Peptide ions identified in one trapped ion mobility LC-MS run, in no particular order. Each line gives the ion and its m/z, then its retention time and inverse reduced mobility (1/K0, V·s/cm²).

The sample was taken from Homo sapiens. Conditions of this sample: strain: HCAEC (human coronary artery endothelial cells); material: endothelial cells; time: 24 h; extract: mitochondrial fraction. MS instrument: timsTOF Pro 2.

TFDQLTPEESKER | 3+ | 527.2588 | 14.6 min | 0.824
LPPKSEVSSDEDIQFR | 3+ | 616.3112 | 20.4 min | 0.829
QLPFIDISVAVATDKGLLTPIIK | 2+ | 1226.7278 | 52.5 min | 1.445
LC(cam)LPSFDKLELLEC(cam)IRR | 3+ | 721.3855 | 45.5 min | 0.963
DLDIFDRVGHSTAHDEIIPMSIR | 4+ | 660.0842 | 42.8 min | 0.941
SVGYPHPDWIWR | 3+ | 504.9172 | 34.7 min | 0.808
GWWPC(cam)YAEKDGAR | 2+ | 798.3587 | 24.5 min | 1.062
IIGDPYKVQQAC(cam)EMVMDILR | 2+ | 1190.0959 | 50.0 min | 1.292
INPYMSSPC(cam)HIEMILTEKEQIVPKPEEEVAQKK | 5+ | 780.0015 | 37.6 min | 0.979
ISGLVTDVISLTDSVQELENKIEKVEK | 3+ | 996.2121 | 52.4 min | 1.113
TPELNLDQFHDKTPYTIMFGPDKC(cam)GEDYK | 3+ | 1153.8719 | 40.5 min | 1.107
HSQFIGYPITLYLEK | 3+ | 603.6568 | 42.8 min | 0.896
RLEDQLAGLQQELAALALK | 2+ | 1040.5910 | 51.1 min | 1.227
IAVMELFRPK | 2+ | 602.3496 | 34.4 min | 0.932
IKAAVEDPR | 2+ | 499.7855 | 8.7 min | 0.820
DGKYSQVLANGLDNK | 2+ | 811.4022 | 19.6 min | 1.024
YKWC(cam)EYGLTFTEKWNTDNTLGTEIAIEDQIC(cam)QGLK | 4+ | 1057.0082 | 49.7 min | 0.985
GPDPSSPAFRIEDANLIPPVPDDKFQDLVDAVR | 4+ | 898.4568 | 49.8 min | 0.946
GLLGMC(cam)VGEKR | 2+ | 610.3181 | 19.4 min | 0.950
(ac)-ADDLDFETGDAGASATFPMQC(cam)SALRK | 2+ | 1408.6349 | 42.9 min | 1.355
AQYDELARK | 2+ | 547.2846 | 9.1 min | 0.845
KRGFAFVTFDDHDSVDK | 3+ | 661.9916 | 23.1 min | 0.843
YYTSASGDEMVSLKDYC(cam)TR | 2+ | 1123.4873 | 25.5 min | 1.212
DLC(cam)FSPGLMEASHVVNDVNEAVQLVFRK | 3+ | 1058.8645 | 53.0 min | 1.183
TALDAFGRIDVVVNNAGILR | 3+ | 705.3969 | 47.0 min | 0.940
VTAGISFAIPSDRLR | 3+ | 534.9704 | 33.9 min | 0.754
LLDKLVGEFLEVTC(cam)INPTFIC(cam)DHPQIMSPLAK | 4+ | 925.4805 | 52.8 min | 1.092
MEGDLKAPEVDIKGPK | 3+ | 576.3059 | 21.1 min | 0.857
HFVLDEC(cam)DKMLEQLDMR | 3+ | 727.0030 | 39.1 min | 0.965
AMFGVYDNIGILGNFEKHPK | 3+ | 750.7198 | 42.5 min | 0.912
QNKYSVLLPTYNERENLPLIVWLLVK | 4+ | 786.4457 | 52.2 min | 1.017
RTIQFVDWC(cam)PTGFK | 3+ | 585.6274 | 36.8 min | 0.798
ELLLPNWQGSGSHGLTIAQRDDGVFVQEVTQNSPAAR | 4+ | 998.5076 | 44.6 min | 1.065
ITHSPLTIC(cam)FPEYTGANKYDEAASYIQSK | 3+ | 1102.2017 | 39.3 min | 1.085
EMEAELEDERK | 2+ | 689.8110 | 11.0 min | 0.959
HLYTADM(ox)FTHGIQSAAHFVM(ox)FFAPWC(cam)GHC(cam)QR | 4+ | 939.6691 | 50.5 min | 1.107
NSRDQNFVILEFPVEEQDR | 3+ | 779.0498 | 42.0 min | 0.888
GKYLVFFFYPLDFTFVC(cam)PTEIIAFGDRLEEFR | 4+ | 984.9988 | 54.5 min | 1.128
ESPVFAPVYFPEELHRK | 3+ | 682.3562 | 35.9 min | 0.855
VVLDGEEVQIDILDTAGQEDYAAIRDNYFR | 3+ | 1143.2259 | 50.0 min | 1.129